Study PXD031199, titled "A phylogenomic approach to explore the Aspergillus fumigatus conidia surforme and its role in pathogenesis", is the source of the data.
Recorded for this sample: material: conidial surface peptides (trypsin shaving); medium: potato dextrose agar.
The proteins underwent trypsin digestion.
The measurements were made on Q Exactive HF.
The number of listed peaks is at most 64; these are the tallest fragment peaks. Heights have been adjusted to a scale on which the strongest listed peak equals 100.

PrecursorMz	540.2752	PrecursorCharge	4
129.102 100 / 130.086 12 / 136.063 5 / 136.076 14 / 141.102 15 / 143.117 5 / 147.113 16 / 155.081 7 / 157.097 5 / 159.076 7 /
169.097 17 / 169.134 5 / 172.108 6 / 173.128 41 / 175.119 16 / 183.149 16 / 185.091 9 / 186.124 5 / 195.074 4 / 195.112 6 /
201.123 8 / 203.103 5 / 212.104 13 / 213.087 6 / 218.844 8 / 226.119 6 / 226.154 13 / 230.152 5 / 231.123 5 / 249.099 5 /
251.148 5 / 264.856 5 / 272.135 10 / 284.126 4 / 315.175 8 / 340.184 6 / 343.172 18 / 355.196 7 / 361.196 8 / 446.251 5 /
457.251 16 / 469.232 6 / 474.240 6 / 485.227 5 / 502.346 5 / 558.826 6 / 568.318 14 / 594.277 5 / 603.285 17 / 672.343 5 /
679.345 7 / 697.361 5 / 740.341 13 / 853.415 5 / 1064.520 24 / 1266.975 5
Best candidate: RDAPKEPATQPNLHENNAR (high, 99%)
Elemental formula: C89H144N32O31 | Mass error: +1.9 ppm | Share of listed intensity explained: 27% | Bond coverage: 9 of 18 | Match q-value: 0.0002 | Neutral mass: 2157.072 Da | Order not fixed by the main ion series: R1-D2, P4-K5, P7-Q10, P11-L13, N16-A18
Fragment assignments: 175.119 [y1], 212.104 [b4-NH3 2+], 272.135 [b2], 284.126 [int(DAP)], 315.175 [a3], 343.172 [b3], 355.196 [int(PKE)], 474.240 [y4], 568.318 [b5], 603.285 [y5], 679.345 [b6-H2O], 697.361 [b6], 740.341 [y6], 1064.520 [y9]